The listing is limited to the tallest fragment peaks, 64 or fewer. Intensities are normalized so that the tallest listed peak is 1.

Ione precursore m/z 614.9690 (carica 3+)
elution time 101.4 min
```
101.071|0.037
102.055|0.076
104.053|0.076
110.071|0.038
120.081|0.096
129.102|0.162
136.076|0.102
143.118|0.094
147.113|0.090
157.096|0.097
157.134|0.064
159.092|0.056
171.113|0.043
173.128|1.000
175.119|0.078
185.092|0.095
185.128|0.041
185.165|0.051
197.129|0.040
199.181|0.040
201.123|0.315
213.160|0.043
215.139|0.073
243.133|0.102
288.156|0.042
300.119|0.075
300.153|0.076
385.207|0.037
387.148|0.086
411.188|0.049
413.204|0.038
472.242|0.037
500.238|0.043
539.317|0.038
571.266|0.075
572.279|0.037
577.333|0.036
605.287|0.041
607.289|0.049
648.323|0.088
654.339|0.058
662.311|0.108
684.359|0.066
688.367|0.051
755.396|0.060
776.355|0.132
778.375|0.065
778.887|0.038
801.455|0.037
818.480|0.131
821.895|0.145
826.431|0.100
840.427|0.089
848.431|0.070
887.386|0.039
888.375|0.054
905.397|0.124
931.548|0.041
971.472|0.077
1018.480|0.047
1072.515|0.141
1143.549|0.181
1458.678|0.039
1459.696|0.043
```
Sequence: SISPSDIATMWDTYKK (prob. 65%) or SISPSDLATMWDTYKK (prob. 35%)
Mass alone cannot separate the I and L versions.
Annotated peaks for the leading candidate: 104.05 = imm M, 129.10 = y1-H2O, 136.08 = imm Y, 147.11 = y1, 157.10 = int. SP-CO, 157.13 = int. IA-CO, 159.09 = imm W, 173.13 = a2, 185.09 = int. SP, 185.13 = int. IA, 201.12 = b2, 288.16 = b3, 300.12 = int. PSD, 385.21 = b4, 387.15 = int. SPSD, 413.20 = int. PSDI, 472.24 = b5, 539.32 = y4, 572.28 = y9++, 654.34 = y5, 778.38 = y13++, 821.90 = y14++, 840.43 = y6, 971.47 = y7, 1072.52 = y8, 1143.55 = y9, 1458.68 = y12
Probably co-isolated: IEAGAELAALENGSDLDR/3 at m/z 615.30, with 175.12 = y1, 243.13 = b2, 605.29 = y5, 662.31 = y6, 684.36 = b7, 755.40 = b8, 776.36 = y7, 826.43 = b9, 905.40 = y8, 1018.48 = y9

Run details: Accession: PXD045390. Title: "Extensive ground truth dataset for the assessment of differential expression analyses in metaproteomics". Enzymatic digestion was performed using trypsin. Instrument: Orbitrap Exploris 480; fragmentation: HCD.